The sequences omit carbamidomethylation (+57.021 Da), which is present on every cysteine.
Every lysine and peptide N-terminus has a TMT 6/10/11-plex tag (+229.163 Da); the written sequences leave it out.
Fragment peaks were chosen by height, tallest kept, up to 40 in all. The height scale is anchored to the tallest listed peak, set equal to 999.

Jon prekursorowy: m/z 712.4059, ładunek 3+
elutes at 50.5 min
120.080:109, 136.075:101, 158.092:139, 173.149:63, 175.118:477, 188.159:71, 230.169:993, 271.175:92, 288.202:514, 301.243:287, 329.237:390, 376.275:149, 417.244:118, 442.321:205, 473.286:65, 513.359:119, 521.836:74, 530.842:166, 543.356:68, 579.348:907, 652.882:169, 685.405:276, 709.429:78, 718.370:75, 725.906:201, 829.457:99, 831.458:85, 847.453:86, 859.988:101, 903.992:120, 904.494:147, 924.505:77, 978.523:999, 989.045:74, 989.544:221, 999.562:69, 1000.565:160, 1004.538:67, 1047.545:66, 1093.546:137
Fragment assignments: {"y1 +R": 175.118, "y2 +L": 288.202, "y3 +E": 417.244, "y6 +TAE": 718.370, "y7 +I": 831.458, "y8 +F": 978.523, "y9 +N(deam)": 1093.546, "y10 2+ +K": 725.906, "y13 2+ +AGD": 847.453, "y14 2+ +L": 903.992, "b1 +V": 329.237, "b2 +L": 442.321, "b3 +A": 513.359, "b5 +GD": 685.405, "b6 2+ +K": 521.836, "b7 2+ +N(deam)": 579.348, "b8 2+ +F": 652.882, "b9 2+ +I": 709.429, "b12 2+ +TAE": 859.988, "b13 2+ +E": 924.505, "y1-NH3": 158.092, "y2-NH3": 271.175, "a1": 301.243, "immonium F": 120.080, "whole tag": 230.169, "y14 2+ isotope": 904.494}
Matches: {"VLAGDKN(deam)FITAEELR": "99%"}
Molecular formula: C90[13C]8H161N21[15N]2O29
Precursor mass error: -3.8 ppm
Bonds covered: 11 of 14
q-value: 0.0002
Protein: Alpha-actinin-4 (ACTN4, O43707)
Precursor neutral mass: 2134.196 Da

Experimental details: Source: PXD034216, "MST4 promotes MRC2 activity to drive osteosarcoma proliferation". The biological source of the sample is Homo sapiens. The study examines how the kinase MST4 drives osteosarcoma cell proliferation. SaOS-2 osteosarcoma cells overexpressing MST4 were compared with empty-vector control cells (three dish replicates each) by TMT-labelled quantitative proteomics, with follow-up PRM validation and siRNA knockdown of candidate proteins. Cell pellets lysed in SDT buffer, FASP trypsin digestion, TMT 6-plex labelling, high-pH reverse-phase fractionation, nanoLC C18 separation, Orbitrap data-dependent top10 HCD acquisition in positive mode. Experimental condition: strain: SaOS-2; material: osteosarcoma cells; tmt mix: MST4 overexpression and empty vector control, three replicates each. The peptides come from proteins digested with trypsin. Instrument = Orbitrap Fusion; fragmentation = HCD.